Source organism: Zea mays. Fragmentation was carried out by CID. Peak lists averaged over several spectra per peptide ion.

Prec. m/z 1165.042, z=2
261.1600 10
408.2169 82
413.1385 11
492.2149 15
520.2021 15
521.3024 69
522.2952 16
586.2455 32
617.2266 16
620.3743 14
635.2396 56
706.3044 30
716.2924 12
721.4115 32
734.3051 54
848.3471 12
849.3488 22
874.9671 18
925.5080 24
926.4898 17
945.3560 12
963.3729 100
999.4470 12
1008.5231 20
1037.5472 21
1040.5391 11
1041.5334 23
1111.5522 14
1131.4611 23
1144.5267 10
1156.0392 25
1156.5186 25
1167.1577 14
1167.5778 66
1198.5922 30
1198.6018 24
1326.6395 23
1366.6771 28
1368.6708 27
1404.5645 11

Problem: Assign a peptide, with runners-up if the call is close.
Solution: FGEWDVNDPASADGFTVIFNK [99%]

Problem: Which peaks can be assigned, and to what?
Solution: y2 261.1600, y3 408.2169, a4 492.2149, b4 520.2021, y4 521.3024, b5-H2O 617.2266, y5 620.3743, b5 635.2396, a6 706.3044, b6-H2O 716.2924, y6 721.4115, b6 734.3051, b7 848.3471, y8 925.5080, b8-H2O 945.3560, b8 963.3729, y9 1040.5391, y10 1111.5522, b10 1131.4611, prec-H2O²⁺ 1156.0392, prec-NH3²⁺ 1156.5186, y11 1198.6018, y13 1366.6771, b13 1404.5645

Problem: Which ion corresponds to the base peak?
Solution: The peak at m/z 963.3729 is the ion b8, which here means the first 8 residues (FGEWDVND), charge 1+.

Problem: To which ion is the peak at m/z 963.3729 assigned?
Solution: mz=963.3729; ion=b8; description=the first 8 residues (FGEWDVND), charge 1+

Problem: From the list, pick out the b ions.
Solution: b4, b5, b6, b7, b8, b10 and b13.

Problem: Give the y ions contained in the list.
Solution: y2, y3, y4, y5, y6, y8, y9, y10, y11 and y13.